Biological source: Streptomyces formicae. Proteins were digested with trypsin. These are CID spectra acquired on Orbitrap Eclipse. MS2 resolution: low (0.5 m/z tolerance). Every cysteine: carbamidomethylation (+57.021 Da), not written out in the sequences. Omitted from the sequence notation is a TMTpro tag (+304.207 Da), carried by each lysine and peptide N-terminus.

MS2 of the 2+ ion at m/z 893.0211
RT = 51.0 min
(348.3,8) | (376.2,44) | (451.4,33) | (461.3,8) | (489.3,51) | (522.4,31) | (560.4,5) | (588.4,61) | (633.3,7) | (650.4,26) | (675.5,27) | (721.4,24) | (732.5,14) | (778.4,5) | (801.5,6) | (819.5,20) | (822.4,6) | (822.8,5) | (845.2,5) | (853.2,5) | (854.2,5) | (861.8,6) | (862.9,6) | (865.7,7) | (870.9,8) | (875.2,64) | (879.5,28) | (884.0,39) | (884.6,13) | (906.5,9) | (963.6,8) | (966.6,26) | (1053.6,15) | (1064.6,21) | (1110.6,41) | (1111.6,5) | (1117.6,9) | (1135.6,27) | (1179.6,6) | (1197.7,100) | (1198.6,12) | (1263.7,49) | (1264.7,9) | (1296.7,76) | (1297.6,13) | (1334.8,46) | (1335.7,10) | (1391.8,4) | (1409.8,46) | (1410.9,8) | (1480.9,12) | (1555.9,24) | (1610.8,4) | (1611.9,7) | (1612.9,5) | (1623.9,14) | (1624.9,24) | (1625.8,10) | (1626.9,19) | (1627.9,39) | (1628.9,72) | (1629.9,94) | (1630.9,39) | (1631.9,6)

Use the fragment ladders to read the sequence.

At charge 2+, a precursor m/z of 893.0211 gives a neutral mass of 1784.028 Da.

We read the y series from the C-terminus, starting from water plus a proton (19.018):
y1 451.4: +432.4 = K(+304.21)
y2 522.4: +71.0 = A
y3 650.4: +128.0 = Q
y4 721.4: +71.0 = A
y5 822.4: +101.0 = T
y6 879.5: +57.1 = G
y7 966.6: +87.1 = S
y8 1053.6: +87.0 = S
y9 1110.6: +57.0 = G
y10 1197.7: +87.1 = S
y11 1296.7: +99.0 = V
y12 1409.8: +113.1 = L/I
Last y -> MH+ (whole peptide): 375.2 = A with the terminal +304.21

The b ladder begins at 1.007 (a proton) and is read from the N-terminus:
b1 376.2: +375.2 = A with the terminal +304.21
b2 489.3: +113.1 = L/I
b3 588.4: +99.1 = V
b4 675.5: +87.1 = S
b5 732.5: +57.0 = G
b6 819.5: +87.0 = S
b7 906.5: +87.0 = S
b8 963.6: +57.1 = G
b9 1064.6: +101.0 = T
b10 1135.6: +71.0 = A
b11 1263.7: +128.1 = Q
b12 1334.8: +71.1 = A
Step from the last b ion to MH+ less water: 432.2 = K(+304.21)

AIVSGSSGTAQAK is the matched peptide, and its calculated mass is 1784.029 Da. These steps cannot tell L from I.

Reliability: 0.99
Fragment ions:
451.4 y1
522.4 y2
650.4 y3
721.4 y4
822.4 y5
879.5 y6
966.6 y7
1053.6 y8
1110.6 y9
1197.7 y10
1296.7 y11
1409.8 y12
376.2 b1
489.3 b2
588.4 b3
675.5 b4
732.5 b5
819.5 b6
906.5 b7
963.6 b8
1064.6 b9
1135.6 b10
1263.7 b11
1334.8 b12
633.3 y3-NH3
1179.6 y10-H2O
1391.8 y12-H2O
801.5 b6-H2O
1117.6 b10-H2O
348.3 a1
461.3 a2
560.4 a3
884.0 prec-H2O++
1111.6 y9 iso1
1198.6 y10 iso1
1264.7 b11 iso1
1297.6 y11 iso1
1335.7 b12 iso1
1410.9 y12 iso1